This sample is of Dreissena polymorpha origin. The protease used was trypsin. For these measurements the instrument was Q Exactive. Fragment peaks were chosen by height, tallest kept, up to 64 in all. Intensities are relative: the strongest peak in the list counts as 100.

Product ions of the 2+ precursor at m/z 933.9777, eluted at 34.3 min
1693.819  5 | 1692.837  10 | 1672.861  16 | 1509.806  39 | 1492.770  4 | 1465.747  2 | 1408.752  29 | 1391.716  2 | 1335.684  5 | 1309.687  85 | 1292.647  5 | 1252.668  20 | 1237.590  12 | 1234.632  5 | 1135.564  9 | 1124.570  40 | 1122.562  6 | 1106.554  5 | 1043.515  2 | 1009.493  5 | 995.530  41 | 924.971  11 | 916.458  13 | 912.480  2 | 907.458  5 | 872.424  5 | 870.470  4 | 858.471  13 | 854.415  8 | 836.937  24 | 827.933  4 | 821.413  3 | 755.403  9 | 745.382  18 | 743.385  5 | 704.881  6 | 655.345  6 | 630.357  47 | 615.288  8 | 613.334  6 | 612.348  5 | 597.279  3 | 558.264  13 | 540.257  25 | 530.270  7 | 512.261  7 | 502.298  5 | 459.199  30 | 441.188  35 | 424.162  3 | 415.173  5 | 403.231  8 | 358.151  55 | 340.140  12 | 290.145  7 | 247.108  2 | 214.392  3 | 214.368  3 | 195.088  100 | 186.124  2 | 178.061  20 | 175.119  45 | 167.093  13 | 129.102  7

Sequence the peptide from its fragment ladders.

Charge 2+ and m/z 933.9777 put the neutral mass of the precursor at 1865.941 Da.

The y-ion series, read from the C-terminus, with a start of 19.018 (water plus a proton):
y1 175.119: +156.101 = R
y2 290.145: +115.026 = D
y3 403.231: +113.086 = L/I
y4 502.298: +99.067 = V
y5 630.357: +128.059 = Q
y6 745.382: +115.025 = D
y7 858.471: +113.089 = L/I
y8 995.530: +137.059 = H
y9 1124.570: +129.040 = E
y10 1252.668: +128.098 = K
y11 1309.687: +57.019 = G
y12 1408.752: +99.065 = V
y13 1509.806: +101.054 = T
y14 1672.861: +163.055 = Y
Taking the last y ion from MH+ leaves 194.09 = a gap that may be G + H, or P + P (this step gives no order)

With a proton (1.007) as the starting point, the b ladder from the N-terminus reads:
b2 195.088: +194.081 = a gap that may be G + H (this step gives no order)
b3 358.151: +163.063 = Y
b4 459.199: +101.048 = T
b5 558.264: +99.065 = V
b6 615.288: +57.024 = G
b7 743.385: +128.097 = K
b8 872.424: +129.039 = E
b9 1009.493: +137.069 = H
b10 1122.562: +113.069 = L/I
b11 1237.590: +115.028 = D
b ion 1692.837: +455.247 = unidentified residues
From the last b ion up to MH+ less water: 156.10 = R

These singly charged ions give only part of the sequence: <194.081>YTVGKEHLDQVLDR. Each L may be isoleucine.

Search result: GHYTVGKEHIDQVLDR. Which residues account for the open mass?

The gap of 194.081 is GH, calculated 194.080.
The peptide's calculated mass is 1865.938 Da.

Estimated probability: 0.99
Identified fragments: 195.09 = b2, 1309.69 = y11, 358.15 = b3, 630.36 = y5, 175.12 = y1, 995.53 = y8, 1124.57 = y9, 1509.81 = y13, 441.19 = b4-H2O, 459.20 = b4, 1408.75 = y12, 540.26 = b5-H2O, 836.94 = y14²⁺, 1252.67 = y10, 745.38 = y6, 1672.86 = y14, 167.09 = a2, 858.47 = y7, 558.26 = b5, 1237.59 = b11, 340.14 = b3-H2O, 924.97 = prec-H2O²⁺, 1692.84 = b15, 755.40 = y13²⁺, 615.29 = b6, 854.42 = b8-H2O, 403.23 = y3, 530.27 = a5, 290.15 = y2, 704.88 = y12²⁺, 613.33 = y5-NH3, 655.35 = y11²⁺, 1122.56 = b10, 872.42 = b8, 1292.65 = y11-NH3, 1009.49 = b9, 502.30 = y4, 743.39 = b7, 1106.55 = y9-H2O, 612.35 = y5-H2O, 827.93 = y14-H2O²⁺, 1492.77 = y13-NH3, 597.28 = b6-H2O, 186.12 = int. GK, 1391.72 = y12-NH3